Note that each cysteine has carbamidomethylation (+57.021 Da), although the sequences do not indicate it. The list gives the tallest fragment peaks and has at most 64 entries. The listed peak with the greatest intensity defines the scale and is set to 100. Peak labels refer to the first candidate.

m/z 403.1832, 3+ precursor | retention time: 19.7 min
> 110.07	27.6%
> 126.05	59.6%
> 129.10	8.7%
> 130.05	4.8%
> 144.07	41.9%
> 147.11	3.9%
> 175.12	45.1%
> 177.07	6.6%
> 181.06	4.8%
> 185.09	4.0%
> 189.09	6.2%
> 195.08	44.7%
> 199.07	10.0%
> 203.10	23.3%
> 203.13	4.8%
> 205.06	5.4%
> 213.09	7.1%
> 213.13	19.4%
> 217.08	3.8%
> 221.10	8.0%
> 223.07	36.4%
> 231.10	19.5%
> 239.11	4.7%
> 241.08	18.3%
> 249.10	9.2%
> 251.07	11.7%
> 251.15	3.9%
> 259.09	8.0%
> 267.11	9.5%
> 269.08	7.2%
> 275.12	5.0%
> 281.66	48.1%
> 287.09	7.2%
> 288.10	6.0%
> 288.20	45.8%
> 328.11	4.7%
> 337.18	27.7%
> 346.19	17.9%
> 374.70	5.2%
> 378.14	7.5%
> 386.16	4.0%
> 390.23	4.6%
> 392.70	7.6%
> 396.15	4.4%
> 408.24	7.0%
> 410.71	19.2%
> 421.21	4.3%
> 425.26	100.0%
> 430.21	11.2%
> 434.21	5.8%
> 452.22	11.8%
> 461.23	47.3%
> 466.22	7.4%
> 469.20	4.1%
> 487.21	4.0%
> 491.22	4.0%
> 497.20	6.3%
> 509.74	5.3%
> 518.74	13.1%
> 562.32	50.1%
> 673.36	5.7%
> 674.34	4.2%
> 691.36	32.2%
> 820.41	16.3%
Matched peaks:
110.07: imm(H)
144.07: a_1+
175.12: y_1+
189.09: internal DT-CO
199.07: internal DT-H2O
203.10: internal TE-CO
213.09: internal TE-H2O
213.13: y_3++
217.08: internal DT
231.10: internal TE
239.11: internal EH-CO
249.10: internal EH-H2O
251.15: internal HL
259.09: a_2+
267.11: internal EH
269.08: b_2-H2O+
275.12: internal HH
281.66: y_4++
287.09: b_2+
288.20: y_2+
337.18: y_5-H2O++
346.19: y_5++
378.14: internal EEH-H2O
396.15: internal EEH
408.24: y_3-NH3+
410.71: y_6++
425.26: y_3+
452.22: y_7-H2O++
461.23: y_7++
497.20: internal TEEH
509.74: y_8-H2O++
518.74: y_8++
562.32: y_4+
673.36: y_5-H2O+
674.34: y_5-NH3+
691.36: y_5+
820.41: y_6+
Match: (ac)-EDTEEHHLR
Reliability: 99%
Modified residues: acetylation on the N-terminus | Theoretical neutral mass: 1206.5265 Da | Bond coverage: 8 of 8 | Observed mass: 1206.528 Da | Residues the ladder does not order: none

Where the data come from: Sample origin: Homo sapiens. The proteins underwent trypsin digestion. Fragmentation | HCD.